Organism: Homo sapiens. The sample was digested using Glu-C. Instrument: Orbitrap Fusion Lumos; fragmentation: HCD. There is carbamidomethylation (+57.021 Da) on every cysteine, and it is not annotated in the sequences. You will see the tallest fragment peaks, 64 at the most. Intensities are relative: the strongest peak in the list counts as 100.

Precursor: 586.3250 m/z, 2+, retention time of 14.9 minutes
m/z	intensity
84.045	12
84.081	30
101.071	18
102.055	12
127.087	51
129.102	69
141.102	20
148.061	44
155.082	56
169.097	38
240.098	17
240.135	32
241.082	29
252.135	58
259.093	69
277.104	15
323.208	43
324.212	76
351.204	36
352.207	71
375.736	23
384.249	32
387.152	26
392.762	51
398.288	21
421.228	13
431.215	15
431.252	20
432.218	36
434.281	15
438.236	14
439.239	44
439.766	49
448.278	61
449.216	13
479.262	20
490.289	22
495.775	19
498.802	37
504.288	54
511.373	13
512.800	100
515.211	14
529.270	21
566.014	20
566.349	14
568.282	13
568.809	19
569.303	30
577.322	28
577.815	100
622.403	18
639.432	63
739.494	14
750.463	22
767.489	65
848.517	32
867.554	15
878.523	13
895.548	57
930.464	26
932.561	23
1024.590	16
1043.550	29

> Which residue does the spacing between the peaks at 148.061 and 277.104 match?
Gap of 129.043 observed, consistent with residue mass 129.043 for glutamate (E).

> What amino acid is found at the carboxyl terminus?
Glutamate, i.e. E.

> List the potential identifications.
* KLRLQQQEE, 99%

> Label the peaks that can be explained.
prec-NH3++ = 577.815 | b8++ = 512.800 | y2-H2O = 259.093 | b6 = 767.489 | b5 = 639.432 | b7++ = 448.278 | b7 = 895.548 | b8-NH3++ = 504.288 | b7-NH3++ = 439.766 | y1 = 148.061 | b6++ = 384.249 | imm. K-NH3 = 84.081 | y8 = 1043.550 | prec-H2O++ = 577.322 | y7 = 930.464 | y3-H2O = 387.152 | b6-NH3++ = 375.736 | b6-NH3 = 750.463 | b3 = 398.288 | imm. Q = 101.071 | b5-NH3 = 622.403 | b8 = 1024.590 | y2 = 277.104 | a7 = 867.554 | y4-H2O = 515.211 | a6 = 739.494 | b7-NH3 = 878.523 | b4 = 511.373 | imm. E-H2O = 84.045 | imm. E = 102.055

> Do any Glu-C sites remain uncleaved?
The count is 1, after E8.

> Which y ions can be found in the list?
y1, y2, y7 and y8.

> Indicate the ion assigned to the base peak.
At m/z 577.815 the ion is prec-NH3++, which denotes the whole peptide after loss of ammonia.